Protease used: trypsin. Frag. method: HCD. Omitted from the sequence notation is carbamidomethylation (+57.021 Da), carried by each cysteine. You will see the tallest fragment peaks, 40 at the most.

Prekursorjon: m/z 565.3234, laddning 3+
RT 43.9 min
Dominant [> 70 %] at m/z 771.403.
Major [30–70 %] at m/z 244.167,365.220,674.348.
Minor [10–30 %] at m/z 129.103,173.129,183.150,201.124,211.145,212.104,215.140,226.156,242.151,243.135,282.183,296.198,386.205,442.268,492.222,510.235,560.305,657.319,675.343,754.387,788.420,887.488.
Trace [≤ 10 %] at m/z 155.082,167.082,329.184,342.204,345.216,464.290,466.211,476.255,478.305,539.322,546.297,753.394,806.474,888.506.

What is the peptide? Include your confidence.
ISLQPIATVPNGGTTPK, 0.99

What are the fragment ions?
129.103: y1-H2O
173.129: a2
183.150: PI-CO internal
201.124: b2
211.145: PI internal
212.104: PN internal
226.156: y2-H2O
242.151: LQ internal
244.167: y2
282.183: PIA internal
296.198: b3-H2O
329.184: SLQ internal
345.216: y3
386.205: y8^2
442.268: b4
539.322: b5
560.305: y6
657.319: y7-NH3
674.348: y7
753.394: y8-H2O
771.403: y8
806.474: b8-H2O

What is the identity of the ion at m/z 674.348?
m/z 674.348 is labelled y7, which refers to the last 7 residues (NGGTTPK), charge 1+.

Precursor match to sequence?
m/z (calc) = 565.3210; error = +4.3 ppm.